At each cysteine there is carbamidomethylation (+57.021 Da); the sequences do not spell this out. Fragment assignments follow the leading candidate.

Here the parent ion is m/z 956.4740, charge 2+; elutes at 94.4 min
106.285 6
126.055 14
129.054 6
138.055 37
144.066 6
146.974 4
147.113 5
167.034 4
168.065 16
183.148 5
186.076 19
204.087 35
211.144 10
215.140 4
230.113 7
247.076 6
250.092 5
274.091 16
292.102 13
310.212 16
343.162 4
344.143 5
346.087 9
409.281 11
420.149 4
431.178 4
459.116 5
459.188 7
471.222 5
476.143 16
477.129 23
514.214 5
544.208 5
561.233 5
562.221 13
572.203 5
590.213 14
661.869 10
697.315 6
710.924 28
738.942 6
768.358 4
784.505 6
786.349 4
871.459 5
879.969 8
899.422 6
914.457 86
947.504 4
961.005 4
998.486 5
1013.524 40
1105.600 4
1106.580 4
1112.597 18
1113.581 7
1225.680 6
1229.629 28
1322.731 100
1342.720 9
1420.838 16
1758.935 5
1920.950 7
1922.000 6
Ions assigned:
147.113,y1+ +K
914.457,y9+
1013.524,y10+ +V
1112.597,y11+ +V
1225.680,y12+ +L
1322.731,y13+ +P
661.869,y13++
247.076,b2+ +MD
477.129,b4+ +N(+0.98)D
590.213,b5+ +I
899.422,b8+ +PLV
998.486,b9+ +V
459.116,b4-H2O+
572.203,b5-H2O+
562.221,a5+
183.148,int. IP-CO
211.144,int. IP
310.212,int. PLV
343.162,int. EVN
344.143,int. N(+0.98)DI
346.087,int. DN(+0.98)D
409.281,int. PLVV
Hits: {"MDN(+0.98)DIPLVVPEVNAADAK": "85%"}
Modified residues: deamidation on N3
Error: +2.0 ppm
Bonds covered: 8 of 17
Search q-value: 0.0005

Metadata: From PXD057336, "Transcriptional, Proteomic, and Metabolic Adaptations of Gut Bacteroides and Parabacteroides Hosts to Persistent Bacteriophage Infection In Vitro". Peptides were generated by digestion with trypsin. Run on Orbitrap Exploris 480, fragmented with HCD.